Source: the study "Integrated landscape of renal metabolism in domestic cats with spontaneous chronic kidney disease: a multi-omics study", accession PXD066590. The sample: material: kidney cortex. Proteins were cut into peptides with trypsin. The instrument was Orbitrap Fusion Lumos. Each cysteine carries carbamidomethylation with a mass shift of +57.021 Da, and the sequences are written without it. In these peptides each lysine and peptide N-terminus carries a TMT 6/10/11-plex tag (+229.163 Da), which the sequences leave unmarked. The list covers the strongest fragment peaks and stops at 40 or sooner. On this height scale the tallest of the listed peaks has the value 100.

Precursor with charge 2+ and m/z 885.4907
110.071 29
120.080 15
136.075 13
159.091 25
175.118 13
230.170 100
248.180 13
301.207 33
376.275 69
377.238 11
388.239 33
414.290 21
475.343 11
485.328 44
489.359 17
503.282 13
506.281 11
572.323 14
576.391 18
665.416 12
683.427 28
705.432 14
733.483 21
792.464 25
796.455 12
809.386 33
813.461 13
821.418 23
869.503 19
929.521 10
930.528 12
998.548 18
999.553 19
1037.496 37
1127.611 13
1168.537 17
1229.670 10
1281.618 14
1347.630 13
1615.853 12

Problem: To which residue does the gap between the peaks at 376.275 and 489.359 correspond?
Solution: The spacing comes out at 113.084. That corresponds to leucine or isoleucine (L/I), residue mass 113.084.

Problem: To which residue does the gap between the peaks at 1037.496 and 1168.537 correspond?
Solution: Taking the difference yields 131.041, in agreement with methionine (M), residue mass 131.040.

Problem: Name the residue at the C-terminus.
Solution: It is lysine (K).

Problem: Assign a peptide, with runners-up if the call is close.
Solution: FESTDLDMLIK (almost certain)

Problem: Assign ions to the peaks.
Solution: 120.08 immonium F, 230.17 whole tag, 376.28 y1, 377.24 b1, 489.36 y2, 506.28 b2, 733.48 y4, 809.39 b5, 1037.50 b7, 1168.54 b8, 1281.62 b9
Probably co-isolated: ALAPTWEQLALGLEHSETVK (3+, m/z 884.50): 414.29 b2, 475.34 y2, 485.33 b3, 576.39 y3, 683.43 b5, 705.43 y4, 792.46 y5, 869.50 b6, 929.52 y6, 998.55 b7